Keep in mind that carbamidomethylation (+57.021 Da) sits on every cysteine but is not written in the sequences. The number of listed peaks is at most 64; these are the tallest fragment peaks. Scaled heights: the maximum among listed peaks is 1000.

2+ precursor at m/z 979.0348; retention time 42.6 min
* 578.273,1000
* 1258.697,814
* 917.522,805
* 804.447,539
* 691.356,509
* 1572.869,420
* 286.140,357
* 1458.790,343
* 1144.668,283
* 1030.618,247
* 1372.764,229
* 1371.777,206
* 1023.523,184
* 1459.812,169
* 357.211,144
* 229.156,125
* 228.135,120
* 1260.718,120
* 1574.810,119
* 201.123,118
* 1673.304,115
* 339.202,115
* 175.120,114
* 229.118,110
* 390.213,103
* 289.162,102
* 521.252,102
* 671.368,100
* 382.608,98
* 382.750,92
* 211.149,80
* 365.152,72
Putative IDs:
* IDGVNSLNNILLIGMTNR: 99%
Mods: none | Chemical formula: C83H145N25O27S | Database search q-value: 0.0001 | Neutral mass: 1956.055 Da | Residues whose order the peaks leave open: I1-D2
Ion assignments:
- y5, 578.273
- y11, 1258.697
- y8, 917.522
- y7, 804.447
- y6, 691.356
- y14, 1572.869
- b3, 286.140
- y13, 1458.790
- y10, 1144.668
- y9, 1030.618
- y12, 1371.777
- b10-NH3, 1023.523
- internal LN, 228.135
- a2, 201.123
- y1, 175.120
- b2, 229.118
- y3, 390.213
- y2, 289.162
- y4, 521.252

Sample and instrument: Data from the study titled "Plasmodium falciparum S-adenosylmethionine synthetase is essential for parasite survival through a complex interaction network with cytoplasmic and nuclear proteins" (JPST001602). Proteins were digested with trypsin. Fragmentation technique: HCD.